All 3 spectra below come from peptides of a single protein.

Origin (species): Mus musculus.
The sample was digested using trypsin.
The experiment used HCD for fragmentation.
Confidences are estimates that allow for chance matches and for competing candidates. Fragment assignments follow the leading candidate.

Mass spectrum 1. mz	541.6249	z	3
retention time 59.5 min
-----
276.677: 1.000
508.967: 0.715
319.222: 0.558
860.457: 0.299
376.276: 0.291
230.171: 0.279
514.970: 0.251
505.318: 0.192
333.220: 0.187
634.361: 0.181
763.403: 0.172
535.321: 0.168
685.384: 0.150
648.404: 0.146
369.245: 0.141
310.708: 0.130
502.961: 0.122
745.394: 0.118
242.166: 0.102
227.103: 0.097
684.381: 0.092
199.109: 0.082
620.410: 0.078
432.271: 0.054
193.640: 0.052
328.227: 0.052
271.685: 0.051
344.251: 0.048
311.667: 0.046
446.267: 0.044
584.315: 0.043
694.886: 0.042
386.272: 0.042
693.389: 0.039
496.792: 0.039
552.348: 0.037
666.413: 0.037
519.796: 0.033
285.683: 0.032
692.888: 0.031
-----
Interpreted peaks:
ion	m/z
y1	376.28
y2	505.32
y3	634.36
b1	386.27
b1(2+)	193.64
b2(2+)	242.17
b4	763.40
b5	860.46
b3-H3PO4	552.35
b3-H3PO4(2+)	276.68
b4-H2O	745.39
b4-H3PO4(2+)	333.22
b6-H3PO4(2+)	446.27
prec-H3PO4(3+)	508.97
int PE-CO	199.11
int PE	227.10
tag ion	230.17
Best candidate: (+229.16)-RPS(+79.97)LPEEEK(+229.16) (99%)

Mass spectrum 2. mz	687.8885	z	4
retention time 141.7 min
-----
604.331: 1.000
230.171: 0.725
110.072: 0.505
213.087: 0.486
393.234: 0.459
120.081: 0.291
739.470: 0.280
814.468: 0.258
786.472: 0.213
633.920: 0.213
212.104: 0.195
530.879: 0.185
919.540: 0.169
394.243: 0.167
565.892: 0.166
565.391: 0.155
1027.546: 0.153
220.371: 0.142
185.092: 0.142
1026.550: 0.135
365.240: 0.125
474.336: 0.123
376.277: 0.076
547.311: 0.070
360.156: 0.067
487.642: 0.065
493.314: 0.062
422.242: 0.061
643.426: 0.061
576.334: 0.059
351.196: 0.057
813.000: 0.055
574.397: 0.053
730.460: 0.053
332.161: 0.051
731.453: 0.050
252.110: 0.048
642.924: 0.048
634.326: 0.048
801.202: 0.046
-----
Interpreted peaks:
ion	m/z
y1	376.28
y4(2+)	474.34
y5(2+)	530.88
b1	393.23
b3	547.31
b4	604.33
b6	814.47
b8	1026.55
y6-H3PO4(2+)	565.39
y7-H3PO4(2+)	633.92
y9-H3PO4(2+)	739.47
y10-H3PO4(2+)	813.00
a1	365.24
a4	576.33
a6	786.47
int PD-CO	185.09
int PN	212.10
int PD	213.09
int NH	252.11
int PDF	360.16
int PGGPL	422.24
H immonium	110.07
F immonium	120.08
tag ion	230.17
y6-H3PO4(2+) 13C	565.89
b8 13C	1027.55
Best candidate: (+229.16)-YPGGPLPDFPNHS(+79.97)LTLK(+229.16)K(+229.16) (98%)

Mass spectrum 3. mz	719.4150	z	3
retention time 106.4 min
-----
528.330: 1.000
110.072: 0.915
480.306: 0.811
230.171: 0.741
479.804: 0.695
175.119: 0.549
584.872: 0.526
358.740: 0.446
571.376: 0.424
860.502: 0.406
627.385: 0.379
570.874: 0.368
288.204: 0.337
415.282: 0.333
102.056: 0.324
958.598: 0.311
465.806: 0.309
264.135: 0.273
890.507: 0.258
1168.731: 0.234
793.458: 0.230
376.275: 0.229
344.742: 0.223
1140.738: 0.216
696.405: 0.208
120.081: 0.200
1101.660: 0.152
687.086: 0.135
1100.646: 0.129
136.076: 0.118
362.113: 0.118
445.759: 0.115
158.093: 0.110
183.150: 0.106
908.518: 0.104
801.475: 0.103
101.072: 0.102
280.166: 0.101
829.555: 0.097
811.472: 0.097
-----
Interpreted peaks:
ion	m/z
y1	175.12
y2	288.20
y5	627.39
b2(2+)	358.74
b3	829.56
b3(2+)	415.28
b4	958.60
b4(2+)	479.80
b5(2+)	528.33
b6	1168.73
b6(2+)	584.87
y1-NH3	158.09
y6-H3PO4	696.41
y7-H3PO4	793.46
y8-H3PO4	890.51
y8-H3PO4(2+)	445.76
y10-H3PO4	1100.65
a6	1140.74
int PPS(+79.97)	362.11
E immonium	102.06
tag ion	230.17
b4(2+) 13C	480.31
Best candidate: (+229.16)-K(+229.16)ELEPLPPS(+79.97)PLELR (99%)

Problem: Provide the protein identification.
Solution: Adhesion G protein-coupled receptor B1 (Adgrb1, Q3UHD1).